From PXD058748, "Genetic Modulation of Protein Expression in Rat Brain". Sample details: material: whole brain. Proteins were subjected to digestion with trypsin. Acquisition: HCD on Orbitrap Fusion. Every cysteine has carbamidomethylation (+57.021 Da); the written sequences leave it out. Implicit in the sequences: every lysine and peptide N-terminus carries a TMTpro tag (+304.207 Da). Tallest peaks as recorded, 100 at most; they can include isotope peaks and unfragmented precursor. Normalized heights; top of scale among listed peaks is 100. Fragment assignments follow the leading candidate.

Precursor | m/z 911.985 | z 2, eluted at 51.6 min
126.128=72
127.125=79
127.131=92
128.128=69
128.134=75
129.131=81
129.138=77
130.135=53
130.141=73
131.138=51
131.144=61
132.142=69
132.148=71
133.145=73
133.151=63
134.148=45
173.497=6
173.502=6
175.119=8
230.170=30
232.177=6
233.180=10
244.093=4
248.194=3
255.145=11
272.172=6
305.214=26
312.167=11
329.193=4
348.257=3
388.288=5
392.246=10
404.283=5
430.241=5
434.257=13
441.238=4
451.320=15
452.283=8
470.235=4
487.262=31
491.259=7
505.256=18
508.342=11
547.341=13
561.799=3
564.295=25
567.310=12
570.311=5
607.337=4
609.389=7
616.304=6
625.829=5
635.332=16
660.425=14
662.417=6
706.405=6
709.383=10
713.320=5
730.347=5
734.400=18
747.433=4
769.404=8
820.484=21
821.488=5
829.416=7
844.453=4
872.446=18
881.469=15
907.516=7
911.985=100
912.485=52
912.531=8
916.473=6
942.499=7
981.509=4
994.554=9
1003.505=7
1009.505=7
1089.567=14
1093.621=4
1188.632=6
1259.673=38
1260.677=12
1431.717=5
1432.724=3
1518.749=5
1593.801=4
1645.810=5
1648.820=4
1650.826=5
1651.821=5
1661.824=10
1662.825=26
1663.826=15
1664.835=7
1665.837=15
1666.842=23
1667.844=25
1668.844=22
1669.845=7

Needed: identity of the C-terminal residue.
Arginine, i.e. R.

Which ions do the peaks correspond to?
175.119 y1 +R | 272.172 y2 +P | 329.193 y3 +G | 430.241 y4 +T | 487.262 y5 +G | 616.304 y6 +E | 730.347 y7 +N | 829.416 y8 +V | 942.499 y9 +L | 1089.567 y10 +F | 1188.632 y11 +V | 1259.673 y12 +A | 1431.717 y14 +GD | 392.246 b1 +S | 564.295 b3 +GD | 635.332 b4 +A | 734.400 b5 +V | 881.469 b6 +F | 994.554 b7 +L | 1093.621 b8 +V | 255.145 y2-NH3 | 312.167 y3-NH3 | 470.235 y5-NH3 | 713.320 y7-NH3 | 607.337 a4 | 706.405 a5 | 911.985 precursor^2+ | 244.093 internal GDA | 305.214 whole tag | 126.128 reporter | 127.125 reporter | 127.131 reporter | 128.128 reporter | 128.134 reporter | 129.131 reporter | 129.138 reporter | 130.135 reporter | 130.141 reporter | 131.138 reporter | 131.144 reporter | 132.142 reporter | 132.148 reporter | 133.145 reporter | 133.151 reporter | 134.148 reporter | 912.485 precursor^2+ isotope | 1260.677 y12 isotope | 1432.724 y14 isotope

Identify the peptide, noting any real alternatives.
- SGDAVFLVNEGTGPR (0.99)

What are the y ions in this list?
y1, y2, y3, y4, y5, y6, y7, y8, y9, y10, y11, y12 and y14.

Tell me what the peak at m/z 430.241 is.
That peak, m/z 430.241, is y4: the last 4 residues (TGPR), charge 1+.

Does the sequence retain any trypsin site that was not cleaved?
No site was missed.

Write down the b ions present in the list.
b1, b3, b4, b5, b6, b7 and b8.